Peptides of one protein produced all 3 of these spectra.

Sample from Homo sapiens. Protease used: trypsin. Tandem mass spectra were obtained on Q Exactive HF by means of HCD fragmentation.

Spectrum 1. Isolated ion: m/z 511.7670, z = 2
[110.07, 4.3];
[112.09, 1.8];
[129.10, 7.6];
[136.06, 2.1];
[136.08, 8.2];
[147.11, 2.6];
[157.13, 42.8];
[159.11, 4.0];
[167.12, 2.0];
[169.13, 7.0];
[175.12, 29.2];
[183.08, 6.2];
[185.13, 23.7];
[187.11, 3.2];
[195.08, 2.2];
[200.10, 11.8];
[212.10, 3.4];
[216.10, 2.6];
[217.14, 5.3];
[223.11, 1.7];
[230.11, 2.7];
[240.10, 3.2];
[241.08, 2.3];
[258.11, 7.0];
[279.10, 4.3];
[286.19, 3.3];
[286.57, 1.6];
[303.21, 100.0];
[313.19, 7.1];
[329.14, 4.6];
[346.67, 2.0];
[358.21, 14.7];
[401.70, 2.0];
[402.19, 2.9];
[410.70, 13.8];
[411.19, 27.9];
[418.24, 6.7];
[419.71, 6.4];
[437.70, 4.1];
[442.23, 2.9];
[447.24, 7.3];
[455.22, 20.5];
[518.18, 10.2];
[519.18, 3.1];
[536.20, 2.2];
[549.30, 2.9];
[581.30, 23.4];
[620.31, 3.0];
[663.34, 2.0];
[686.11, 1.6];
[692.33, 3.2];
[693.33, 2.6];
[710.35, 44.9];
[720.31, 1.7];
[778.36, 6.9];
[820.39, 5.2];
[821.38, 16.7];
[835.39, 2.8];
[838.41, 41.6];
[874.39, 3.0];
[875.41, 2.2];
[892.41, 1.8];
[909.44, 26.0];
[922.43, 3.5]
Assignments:
y1+: 175.12
y2+: 303.21
y3+: 418.24
y4+: 581.30
y5+: 710.35
y6+: 838.41
y6++: 419.71
y7+: 909.44
y7++: 455.22
b2+: 185.13
b3+: 313.19
b4+: 442.23
y2-NH3+: 286.19
y5-H2O+: 692.33
y5-NH3+: 693.33
y5-H2O++: 346.67
y6-H2O+: 820.39
y6-NH3+: 821.38
y6-H2O++: 410.70
y6-NH3++: 411.19
y7-NH3+: 892.41
b2-H2O+: 167.12
a2+: 157.13
int AQ: 200.10
int QE-CO: 230.11
int QE-H2O: 240.10
int QE: 258.11
int YD: 279.10
int AQE: 329.14
int QEYD: 536.20
imm(R-NH3): 112.09
imm(Y): 136.08
Peptide: LAQEYDKR
ID confidence: 99%
Next best: none found

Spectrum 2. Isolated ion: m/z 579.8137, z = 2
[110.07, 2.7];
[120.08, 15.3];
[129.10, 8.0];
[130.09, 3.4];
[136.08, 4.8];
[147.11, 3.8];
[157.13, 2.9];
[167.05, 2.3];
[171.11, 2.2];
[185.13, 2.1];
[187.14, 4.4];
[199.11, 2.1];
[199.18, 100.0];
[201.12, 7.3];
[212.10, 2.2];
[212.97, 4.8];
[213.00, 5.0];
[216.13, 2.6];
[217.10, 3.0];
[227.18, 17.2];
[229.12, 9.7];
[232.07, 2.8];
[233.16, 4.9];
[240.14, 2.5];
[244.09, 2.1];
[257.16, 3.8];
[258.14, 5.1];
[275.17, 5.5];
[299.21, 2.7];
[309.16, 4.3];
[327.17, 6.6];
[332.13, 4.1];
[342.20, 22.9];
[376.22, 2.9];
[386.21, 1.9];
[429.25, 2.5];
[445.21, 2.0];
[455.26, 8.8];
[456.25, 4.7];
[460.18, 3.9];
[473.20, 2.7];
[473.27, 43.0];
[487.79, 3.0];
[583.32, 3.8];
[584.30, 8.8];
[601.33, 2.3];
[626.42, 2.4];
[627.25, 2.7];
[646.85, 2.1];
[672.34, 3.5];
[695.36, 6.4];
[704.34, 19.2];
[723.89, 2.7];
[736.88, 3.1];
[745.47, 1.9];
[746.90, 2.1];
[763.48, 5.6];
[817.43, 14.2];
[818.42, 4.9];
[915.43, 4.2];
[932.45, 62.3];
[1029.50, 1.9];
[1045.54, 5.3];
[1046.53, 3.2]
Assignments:
y1+: 147.11
y2+: 275.17
y3+: 376.22
y4+: 473.27
y5+: 601.33
y6+: 704.34
y7+: 817.43
y8+: 932.45
y9+: 1045.54
b2+: 227.18
b3+: 342.20
y1-H2O+: 129.10
y1-NH3+: 130.09
y2-H2O+: 257.16
y2-NH3+: 258.14
y4-H2O+: 455.26
y5-H2O+: 583.32
y5-NH3+: 584.30
y8-NH3+: 915.43
a2+: 199.18
int PT-CO: 171.11
int PT: 199.11
int ID-CO: 201.12
int LC: 217.10
int ID: 229.12
int CQ: 232.07
int QPT-H2O: 309.16
int QPT: 327.17
int DLC: 332.13
int DLCQ: 460.18
Peptide: LIDLCQPTQK
ID confidence: 99%
Next best: none found

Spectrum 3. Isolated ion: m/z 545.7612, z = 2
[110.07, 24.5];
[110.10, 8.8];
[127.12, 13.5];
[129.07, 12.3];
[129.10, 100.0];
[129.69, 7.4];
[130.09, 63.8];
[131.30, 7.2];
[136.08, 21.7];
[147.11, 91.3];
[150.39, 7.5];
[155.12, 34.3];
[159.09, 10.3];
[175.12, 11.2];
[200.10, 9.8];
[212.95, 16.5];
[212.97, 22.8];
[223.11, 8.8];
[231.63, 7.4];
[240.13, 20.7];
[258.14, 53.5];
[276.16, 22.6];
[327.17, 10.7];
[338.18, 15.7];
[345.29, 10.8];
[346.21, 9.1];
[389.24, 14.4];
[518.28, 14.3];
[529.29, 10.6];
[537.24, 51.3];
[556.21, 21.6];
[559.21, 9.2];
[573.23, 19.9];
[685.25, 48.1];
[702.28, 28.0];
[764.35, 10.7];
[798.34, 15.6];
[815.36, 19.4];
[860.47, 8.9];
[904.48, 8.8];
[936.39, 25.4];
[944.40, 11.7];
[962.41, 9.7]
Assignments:
y1+: 147.11
y2+: 276.16
y3+: 389.24
y4+: 518.28
y6+: 764.35
y8+: 936.39
b1+: 155.12
b3+: 327.17
b5+: 573.23
b6+: 702.28
b7+: 815.36
b8+: 944.40
y1-H2O+: 129.10
y1-NH3+: 130.09
y2-H2O+: 258.14
b5-NH3+: 556.21
b6-NH3+: 685.25
b7-NH3+: 798.34
a1+: 127.12
prec-NH3++: 537.24
Peptide: (+26)-KGDMDELEK
ID confidence: 90%
Next best: none found

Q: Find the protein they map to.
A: Structural maintenance of chromosomes protein 1A (SMC1A, Q14683).

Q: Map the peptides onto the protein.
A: LAQEYDKR (164-171), KGDMDELEK (330-338), LIDLCQPTQK (519-528).

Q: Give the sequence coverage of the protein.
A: That is 27 of 1233 residues, so 2%.